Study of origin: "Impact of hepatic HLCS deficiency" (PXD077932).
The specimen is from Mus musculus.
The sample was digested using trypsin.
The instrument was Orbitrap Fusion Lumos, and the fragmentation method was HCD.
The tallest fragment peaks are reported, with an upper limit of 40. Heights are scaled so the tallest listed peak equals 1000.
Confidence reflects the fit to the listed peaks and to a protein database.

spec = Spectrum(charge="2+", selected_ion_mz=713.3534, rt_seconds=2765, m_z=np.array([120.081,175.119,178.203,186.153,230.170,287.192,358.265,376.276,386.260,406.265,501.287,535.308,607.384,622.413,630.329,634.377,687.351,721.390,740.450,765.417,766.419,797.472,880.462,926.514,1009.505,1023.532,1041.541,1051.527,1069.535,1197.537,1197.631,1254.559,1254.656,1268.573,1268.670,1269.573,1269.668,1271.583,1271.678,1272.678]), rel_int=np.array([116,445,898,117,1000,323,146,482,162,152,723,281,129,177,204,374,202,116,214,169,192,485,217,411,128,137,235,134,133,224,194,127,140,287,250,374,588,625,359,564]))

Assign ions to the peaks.
120.08,F immonium
175.12,y1
230.17,intact tag
287.19,b1
406.27,a2
535.31,b3
634.38,b4
765.42,b5

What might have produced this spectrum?
[TMT6plex]-GFTVMNENER
Confidence in the match: 99%

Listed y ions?
y1.